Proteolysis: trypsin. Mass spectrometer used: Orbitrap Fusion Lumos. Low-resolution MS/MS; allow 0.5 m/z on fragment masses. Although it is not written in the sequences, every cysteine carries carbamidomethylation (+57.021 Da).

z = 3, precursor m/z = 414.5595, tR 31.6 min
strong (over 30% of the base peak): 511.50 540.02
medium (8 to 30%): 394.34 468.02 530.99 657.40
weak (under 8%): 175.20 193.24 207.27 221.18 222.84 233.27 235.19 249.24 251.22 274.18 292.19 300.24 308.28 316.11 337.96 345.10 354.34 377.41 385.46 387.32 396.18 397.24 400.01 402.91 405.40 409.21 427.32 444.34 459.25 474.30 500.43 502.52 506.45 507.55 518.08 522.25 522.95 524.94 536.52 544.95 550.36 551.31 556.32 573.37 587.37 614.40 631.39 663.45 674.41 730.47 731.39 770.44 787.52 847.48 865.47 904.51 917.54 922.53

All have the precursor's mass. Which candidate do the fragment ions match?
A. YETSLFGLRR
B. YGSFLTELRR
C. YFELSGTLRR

B, YGSFLTELRR.

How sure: secure, 99%
Peak annotations: 175.20 = y_1, 444.34 = y_3, 222.84 = y_3++, 674.41 = y_5, 337.96 = y_5++, 787.52 = y_6, 394.34 = y_6++, 468.02 = y_7++, 511.50 = y_8++, 540.02 = y_9++, 221.18 = b_2, 556.32 = y_4-NH3, 657.40 = y_5-NH3, 530.99 = y_9-H2O++, 550.36 = b_5-H2O, 551.31 = b_5-H2O M+1